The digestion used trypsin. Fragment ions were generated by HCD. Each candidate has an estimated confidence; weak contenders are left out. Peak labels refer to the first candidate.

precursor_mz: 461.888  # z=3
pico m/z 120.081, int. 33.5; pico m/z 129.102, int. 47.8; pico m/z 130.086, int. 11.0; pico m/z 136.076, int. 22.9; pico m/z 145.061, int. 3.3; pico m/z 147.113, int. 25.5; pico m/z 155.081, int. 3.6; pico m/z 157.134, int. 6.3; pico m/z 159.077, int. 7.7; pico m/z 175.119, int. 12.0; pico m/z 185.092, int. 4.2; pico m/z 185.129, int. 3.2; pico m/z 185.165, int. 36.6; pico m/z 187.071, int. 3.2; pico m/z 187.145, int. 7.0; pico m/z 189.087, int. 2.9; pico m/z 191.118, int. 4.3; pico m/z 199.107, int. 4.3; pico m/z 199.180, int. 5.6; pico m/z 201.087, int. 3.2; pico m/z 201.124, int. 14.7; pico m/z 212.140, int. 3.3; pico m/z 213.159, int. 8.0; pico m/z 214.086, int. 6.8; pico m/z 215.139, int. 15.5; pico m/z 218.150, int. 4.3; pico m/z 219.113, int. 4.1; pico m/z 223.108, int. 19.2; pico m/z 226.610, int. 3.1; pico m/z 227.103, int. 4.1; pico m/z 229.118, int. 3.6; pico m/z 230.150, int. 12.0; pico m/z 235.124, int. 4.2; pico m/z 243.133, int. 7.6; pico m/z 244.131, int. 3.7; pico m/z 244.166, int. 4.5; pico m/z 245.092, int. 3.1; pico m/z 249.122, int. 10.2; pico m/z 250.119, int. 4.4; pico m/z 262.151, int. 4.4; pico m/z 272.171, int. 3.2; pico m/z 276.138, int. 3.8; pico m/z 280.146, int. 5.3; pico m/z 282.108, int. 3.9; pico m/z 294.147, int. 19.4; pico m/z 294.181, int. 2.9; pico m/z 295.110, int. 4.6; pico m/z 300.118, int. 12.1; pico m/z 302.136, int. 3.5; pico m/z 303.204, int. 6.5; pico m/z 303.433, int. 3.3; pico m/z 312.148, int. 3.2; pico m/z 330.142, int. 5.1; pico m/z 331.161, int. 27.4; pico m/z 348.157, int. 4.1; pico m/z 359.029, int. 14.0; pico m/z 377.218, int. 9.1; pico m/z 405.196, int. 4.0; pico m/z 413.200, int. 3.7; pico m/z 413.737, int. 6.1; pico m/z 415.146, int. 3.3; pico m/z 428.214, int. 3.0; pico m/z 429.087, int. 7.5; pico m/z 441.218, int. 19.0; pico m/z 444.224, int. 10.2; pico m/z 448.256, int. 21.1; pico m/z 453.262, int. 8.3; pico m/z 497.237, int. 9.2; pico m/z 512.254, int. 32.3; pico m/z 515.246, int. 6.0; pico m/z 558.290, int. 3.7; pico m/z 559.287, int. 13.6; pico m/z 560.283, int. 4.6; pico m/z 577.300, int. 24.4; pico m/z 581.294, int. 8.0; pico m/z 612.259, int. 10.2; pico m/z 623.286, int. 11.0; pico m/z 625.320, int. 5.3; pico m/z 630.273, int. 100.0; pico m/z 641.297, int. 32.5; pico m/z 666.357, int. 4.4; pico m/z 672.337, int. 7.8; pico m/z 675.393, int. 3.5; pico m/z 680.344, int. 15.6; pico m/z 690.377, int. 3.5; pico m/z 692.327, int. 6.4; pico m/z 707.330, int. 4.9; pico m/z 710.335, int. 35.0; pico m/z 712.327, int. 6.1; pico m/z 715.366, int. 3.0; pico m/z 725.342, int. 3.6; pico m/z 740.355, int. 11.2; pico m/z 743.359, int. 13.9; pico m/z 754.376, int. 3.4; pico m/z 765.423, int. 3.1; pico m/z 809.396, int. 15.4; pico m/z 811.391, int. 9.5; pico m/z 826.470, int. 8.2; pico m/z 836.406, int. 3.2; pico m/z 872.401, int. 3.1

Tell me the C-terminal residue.
K (lysine).

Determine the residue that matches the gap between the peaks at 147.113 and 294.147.
The peaks are 147.034 apart, matching methionine (M) with oxidation with residue mass 147.035.

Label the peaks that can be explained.
120.081: imm F, 129.102: y1-H2O, 130.086: y1-NH3, 147.113: y1, 199.107: b2-NH3, 230.150: y2-CH4SO, 249.122: b5-H2O^2, 276.138: y2-H2O, 282.108: internal SDP-H2O, 294.147: y2, 300.118: internal SDP, 312.148: y5-H2O^2, 330.142: internal EAF-H2O, 331.161: b3, 348.157: internal EAF, 377.218: y3-CH4SO, 413.200: internal PSDI, 415.146: internal DPSD, 428.214: b4, 441.218: y3, 448.256: y4-CH4SO, 497.237: b5-H2O, 512.254: y4, 515.246: b5, 577.300: y5-CH4SO, 612.259: b6-H2O, 623.286: y5-H2O, 630.273: b6, 641.297: y5, 692.327: p^2, 715.366: a7, 725.342: b7-H2O, 743.359: b7, 754.376: y6, 872.401: b8

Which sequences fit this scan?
{"KSDPSDIEAFM(+15.99)K": "very strong"}

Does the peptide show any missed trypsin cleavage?
The enzyme failed to cut after K1, giving a count of 1.